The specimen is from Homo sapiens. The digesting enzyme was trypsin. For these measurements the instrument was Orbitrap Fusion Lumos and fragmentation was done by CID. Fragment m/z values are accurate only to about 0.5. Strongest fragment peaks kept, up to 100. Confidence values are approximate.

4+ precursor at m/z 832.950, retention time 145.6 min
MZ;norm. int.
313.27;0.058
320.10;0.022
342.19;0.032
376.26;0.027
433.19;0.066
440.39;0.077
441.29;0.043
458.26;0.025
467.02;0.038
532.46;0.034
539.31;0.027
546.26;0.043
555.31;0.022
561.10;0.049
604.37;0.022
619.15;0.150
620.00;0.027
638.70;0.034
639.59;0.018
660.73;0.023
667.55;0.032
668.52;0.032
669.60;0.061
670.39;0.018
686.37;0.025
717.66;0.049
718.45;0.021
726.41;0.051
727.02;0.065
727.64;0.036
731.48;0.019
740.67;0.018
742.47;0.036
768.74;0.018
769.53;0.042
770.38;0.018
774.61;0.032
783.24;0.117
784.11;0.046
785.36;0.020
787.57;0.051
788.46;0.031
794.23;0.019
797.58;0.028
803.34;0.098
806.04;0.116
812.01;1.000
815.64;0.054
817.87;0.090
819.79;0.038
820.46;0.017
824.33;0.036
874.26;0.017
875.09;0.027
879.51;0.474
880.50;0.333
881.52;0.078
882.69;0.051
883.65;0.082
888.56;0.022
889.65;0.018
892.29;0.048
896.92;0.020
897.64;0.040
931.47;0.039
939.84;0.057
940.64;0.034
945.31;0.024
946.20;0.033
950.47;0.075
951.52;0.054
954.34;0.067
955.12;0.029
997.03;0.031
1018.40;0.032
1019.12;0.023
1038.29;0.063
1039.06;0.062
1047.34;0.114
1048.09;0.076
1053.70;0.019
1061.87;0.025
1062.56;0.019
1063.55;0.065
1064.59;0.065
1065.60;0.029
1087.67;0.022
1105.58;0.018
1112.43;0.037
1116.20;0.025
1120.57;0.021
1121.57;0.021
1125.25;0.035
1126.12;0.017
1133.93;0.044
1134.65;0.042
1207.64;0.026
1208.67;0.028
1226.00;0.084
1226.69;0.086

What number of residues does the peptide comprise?
Residues: 23.

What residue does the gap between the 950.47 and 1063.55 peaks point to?
The gap is 113.08, which matches leucine or isoleucine (L/I), residue mass 113.08.

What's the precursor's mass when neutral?
Neutral mass: 3327.771 Da; formula: (m/z − 1.00728) × 4.

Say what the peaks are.
y1 +K[+229.1629] at 376.26; y5 at 879.51; y6++ +K[+229.1629] at 619.15; y9++ +LNT at 783.24; b2 +[+229.1629]-VE at 458.26; b3 +P at 555.31; b4 +M at 686.37; b6 +TY at 950.47; b7 +L at 1063.55; b8 +G at 1120.57; b9 +S at 1207.64; b17++ at 1047.34; b18++ +K[+229.1629] at 1226.00; y5 13C at 880.50; b6 13C at 951.52

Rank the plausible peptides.
[+229.1629]-VEPMTYLGSSQNEVLNTK[+229.1629]PDYQK[+229.1629] - 99%

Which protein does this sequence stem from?
Kinetochore-associated protein DSN1 homolog (DSN1, Q9H410), residues 254 to 276.

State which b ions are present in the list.
b2, b3, b4, b6, b7, b8, b9, b17 and b18.

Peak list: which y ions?
y1, y5, y6 and y9.